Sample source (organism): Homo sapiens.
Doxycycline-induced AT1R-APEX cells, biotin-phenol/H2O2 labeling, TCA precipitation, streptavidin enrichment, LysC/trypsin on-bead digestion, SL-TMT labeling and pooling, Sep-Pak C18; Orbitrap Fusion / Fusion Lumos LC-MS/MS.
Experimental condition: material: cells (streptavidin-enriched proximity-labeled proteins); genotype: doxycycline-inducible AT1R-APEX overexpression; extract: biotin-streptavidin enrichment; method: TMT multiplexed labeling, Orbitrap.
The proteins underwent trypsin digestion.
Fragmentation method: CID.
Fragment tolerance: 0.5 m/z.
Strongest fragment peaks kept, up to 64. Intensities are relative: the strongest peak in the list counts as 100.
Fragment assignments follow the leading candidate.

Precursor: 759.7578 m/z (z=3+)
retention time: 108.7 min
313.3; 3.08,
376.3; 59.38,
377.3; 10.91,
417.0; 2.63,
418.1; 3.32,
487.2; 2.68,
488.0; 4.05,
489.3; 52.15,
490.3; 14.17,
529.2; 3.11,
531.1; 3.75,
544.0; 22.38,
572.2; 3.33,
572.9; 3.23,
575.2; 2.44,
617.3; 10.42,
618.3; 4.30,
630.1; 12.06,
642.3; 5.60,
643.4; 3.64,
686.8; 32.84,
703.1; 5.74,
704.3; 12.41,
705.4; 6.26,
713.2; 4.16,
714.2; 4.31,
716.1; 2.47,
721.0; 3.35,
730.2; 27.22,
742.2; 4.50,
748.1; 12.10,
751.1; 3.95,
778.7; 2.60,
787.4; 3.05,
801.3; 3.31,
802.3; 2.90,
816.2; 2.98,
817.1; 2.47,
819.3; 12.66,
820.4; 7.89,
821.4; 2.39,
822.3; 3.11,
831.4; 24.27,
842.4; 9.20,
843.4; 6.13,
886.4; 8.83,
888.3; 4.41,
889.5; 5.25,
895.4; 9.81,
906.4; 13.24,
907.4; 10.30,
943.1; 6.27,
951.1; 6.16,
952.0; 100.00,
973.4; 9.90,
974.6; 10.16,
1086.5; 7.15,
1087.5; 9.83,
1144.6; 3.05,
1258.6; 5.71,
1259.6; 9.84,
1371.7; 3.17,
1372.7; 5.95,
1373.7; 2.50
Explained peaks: 376.3 y1 +K[TMT6plex]; 489.3 y2 +L; 617.3 y3 +Q; 704.3 y4 +S; 819.3 y5 +D; 906.4 y6 +S; 529.2 b2 +[TMT6plex]-WL; 642.3 b3 +L; 713.2 b4 +A; 842.4 b5 +E; 973.4 b6 +M; 1086.5 b7 +L; 572.2 b8^2+ +G; 1258.6 b9 +D; 630.1 b9^2+; 1371.7 b10 +L; 686.8 b10^2+; 730.2 b11^2+ +S; 787.4 b12^2+ +D; 831.4 b13^2+ +S; 895.4 b14^2+ +Q; 801.3 y5-H2O; 886.4 b14-NH3^2+ or b14-H2O^2+; 377.3 y1 isotope; 490.3 y2 isotope; 618.3 y3 isotope; 705.4 y4 isotope; 820.4 y5 isotope; 843.4 b5 isotope
Possible peptides:
1) [TMT6plex]-WLLAEMLGDLSDSQLK[TMT6plex] - 99%
Mods: a TMT 6/10/11-plex tag on the N-terminus and a TMT 6/10/11-plex tag on K16 | Calculated mass: 2276.2492 Da | Intensity explained: 58% | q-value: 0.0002 | Protein match: Eukaryotic translation initiation factor 3 subunit K (EIF3K, Q9UBQ5) | Protein positions: 156-171 | Species: Homo sapiens | Measured neutral mass: 2276.252 Da | Residues the ladder does not order: W1-L2